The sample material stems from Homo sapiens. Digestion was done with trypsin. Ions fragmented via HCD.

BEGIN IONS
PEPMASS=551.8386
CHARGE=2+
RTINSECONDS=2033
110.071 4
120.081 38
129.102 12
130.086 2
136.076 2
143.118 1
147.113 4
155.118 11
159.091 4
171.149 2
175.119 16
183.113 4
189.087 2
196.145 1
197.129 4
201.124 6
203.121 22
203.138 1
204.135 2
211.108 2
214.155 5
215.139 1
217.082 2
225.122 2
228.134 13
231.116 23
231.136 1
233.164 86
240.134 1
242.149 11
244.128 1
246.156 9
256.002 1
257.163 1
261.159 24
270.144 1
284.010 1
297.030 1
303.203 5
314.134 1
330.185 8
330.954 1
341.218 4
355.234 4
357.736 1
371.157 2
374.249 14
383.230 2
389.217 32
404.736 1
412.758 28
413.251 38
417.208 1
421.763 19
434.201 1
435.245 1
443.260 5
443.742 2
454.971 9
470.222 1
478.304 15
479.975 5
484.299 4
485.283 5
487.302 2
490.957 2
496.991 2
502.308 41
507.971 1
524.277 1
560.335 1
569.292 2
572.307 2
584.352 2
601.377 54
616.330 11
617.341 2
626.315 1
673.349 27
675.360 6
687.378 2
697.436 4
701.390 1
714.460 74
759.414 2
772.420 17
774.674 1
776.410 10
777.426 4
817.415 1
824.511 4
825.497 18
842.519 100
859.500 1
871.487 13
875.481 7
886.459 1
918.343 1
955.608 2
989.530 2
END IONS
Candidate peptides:
#1 FIQLVQKAR (confidence 0.99)
Mods: none; Elemental formula: C51H87N15O12; Intensity explained: 55%; Source protein: E3 ubiquitin-protein ligase HECTD3 (HECTD3, Q5T447); Taxon: Homo sapiens; Neutral mass: 1101.663 Da
Ions assigned: imm F = 120.081, y1 = 175.119, int(IQ-CO) = 214.155, int(VQ) = 228.134, a2 = 233.164, int(IQ) = 242.149, y2 = 246.156, b2 = 261.159, int(QLV) = 341.218, int(IQL) = 355.234, y6++ = 357.736, y3 = 374.249, b3 = 389.217, y7-NH3++ = 413.251, y7++ = 421.763, y8++ = 478.304, y4-H2O = 484.299, y6-NH3 = 697.436, y6 = 714.460, y7-NH3 = 825.497, y7 = 842.519, y8 = 955.608